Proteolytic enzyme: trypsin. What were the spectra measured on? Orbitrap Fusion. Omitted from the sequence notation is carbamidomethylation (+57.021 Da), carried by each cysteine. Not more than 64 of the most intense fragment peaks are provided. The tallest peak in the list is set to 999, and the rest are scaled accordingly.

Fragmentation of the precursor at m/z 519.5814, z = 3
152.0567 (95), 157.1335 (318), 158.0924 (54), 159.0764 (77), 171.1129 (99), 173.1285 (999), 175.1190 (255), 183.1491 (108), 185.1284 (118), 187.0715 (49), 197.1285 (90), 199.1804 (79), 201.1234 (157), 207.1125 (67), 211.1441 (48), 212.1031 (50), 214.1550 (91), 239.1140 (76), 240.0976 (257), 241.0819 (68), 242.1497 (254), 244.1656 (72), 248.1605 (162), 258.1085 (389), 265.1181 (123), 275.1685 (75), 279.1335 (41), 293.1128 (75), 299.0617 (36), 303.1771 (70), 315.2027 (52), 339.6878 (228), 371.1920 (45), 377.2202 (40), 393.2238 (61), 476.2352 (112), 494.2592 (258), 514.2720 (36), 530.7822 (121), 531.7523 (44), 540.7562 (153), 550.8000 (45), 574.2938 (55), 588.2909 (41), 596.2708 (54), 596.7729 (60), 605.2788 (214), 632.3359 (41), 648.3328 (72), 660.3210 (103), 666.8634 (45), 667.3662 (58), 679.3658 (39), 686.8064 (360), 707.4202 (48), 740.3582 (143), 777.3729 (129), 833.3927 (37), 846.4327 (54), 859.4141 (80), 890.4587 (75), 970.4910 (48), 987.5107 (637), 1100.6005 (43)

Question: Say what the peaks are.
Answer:
175.1190 → y1
393.2238 → y3
275.1685 → y4++
339.6878 → y5++
476.2352 → y8++
540.7562 → y9++
605.2788 → y10++
686.8064 → y11++
185.1284 → b2
158.0924 → y1-NH3
833.3927 → y7-NH3
531.7523 → y9-H2O++
596.2708 → y10-H2O++
157.1335 → a2
596.7729 → y10-H2O++ isotope

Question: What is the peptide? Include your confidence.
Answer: ALYEETGDERFAR 99%
Probable second peptide in the scan: SIEQIPIEERDTK, 3+, precursor 519.94. Ions: b2 201.1234, y2 248.1605, y5 648.3328, y6 777.3729, y7 890.4587, y8 987.5107, y9 1100.6005